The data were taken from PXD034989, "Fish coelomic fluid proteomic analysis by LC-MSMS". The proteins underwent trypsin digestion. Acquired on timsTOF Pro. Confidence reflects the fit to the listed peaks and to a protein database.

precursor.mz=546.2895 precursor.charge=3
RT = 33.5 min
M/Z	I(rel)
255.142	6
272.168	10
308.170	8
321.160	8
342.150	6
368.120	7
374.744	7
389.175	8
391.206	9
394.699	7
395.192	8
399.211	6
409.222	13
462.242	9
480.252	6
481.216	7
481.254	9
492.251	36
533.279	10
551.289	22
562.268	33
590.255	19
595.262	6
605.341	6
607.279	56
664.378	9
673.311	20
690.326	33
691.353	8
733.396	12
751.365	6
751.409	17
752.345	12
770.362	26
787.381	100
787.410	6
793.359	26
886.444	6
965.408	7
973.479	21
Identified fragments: y3 +HSR = 399.211, y4 +Y = 562.268, y5 +Q = 690.326, y6 +P = 787.381, y7 +V = 886.444, y8 +S = 973.479, b3 +GHI = 308.170, b4 +T = 409.222, b5 +A = 480.252, b6 +A = 551.289, b7 +L = 664.378, b8 +S = 751.409, y5-NH3 = 673.311, y6-NH3 = 770.362, b4-H2O = 391.206, b5-H2O = 462.242, b6-H2O = 533.279, b8-H2O = 733.396
Call: GHITAALSVPQYHSR
Posterior probability: 0.99
PTMs: none | Molecular formula: C72H113N23O21 | Theoretical neutral mass: 1635.8481 Da | Bonds covered: 10 of 14 | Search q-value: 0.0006 | Order not fixed by the main ion series: G1-I3, H13-R15